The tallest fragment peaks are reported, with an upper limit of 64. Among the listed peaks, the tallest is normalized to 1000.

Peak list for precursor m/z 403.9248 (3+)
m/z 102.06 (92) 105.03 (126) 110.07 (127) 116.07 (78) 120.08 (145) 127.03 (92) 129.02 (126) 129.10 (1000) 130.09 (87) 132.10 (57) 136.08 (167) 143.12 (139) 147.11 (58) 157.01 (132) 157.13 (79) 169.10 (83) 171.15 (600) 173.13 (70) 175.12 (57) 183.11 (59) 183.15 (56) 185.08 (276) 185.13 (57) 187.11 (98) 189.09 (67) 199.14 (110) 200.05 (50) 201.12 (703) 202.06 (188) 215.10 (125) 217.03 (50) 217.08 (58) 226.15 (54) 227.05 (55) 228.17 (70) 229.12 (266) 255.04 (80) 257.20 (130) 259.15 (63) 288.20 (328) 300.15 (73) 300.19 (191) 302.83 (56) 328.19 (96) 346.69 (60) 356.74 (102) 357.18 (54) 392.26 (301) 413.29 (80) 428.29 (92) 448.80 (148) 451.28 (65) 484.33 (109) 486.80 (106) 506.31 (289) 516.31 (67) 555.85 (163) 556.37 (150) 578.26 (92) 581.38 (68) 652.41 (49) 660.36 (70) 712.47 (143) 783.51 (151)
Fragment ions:
m/z 132.10: y1
m/z 300.19: y3
m/z 428.29: y4
m/z 712.47: y7
m/z 356.74: y7++
m/z 783.51: y8
m/z 392.26: y8++
m/z 448.80: y9++
m/z 506.31: y10++
m/z 555.85: y11++
m/z 199.14: b2
m/z 185.13: y2-H2O
m/z 171.15: a2
m/z 300.15: internal DLA
m/z 328.19: internal VDL
m/z 357.18: internal DLAG
m/z 413.29: internal GVKK
Peptide call: VVDLAGVKKPAL (almost certain)
Modifications: none
Elemental formula: C56H100N14O15
Bonds covered: 8 of 11
Order not fixed by the main ion series: G6-K8, P10-A11

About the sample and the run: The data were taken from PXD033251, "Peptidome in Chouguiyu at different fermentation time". Taxon: Siniperca chuatsi. Recorded for this sample: material: fermented fish (Chouguiyu); treatment: spontaneous fermentation; time: 8 days fermentation; extract: peptide extract (0.01 M HCl, ethanol deproteinised). No digest: the peptides were measured without adding a protease. Instrument: Q Exactive HF (fragmentation by HCD).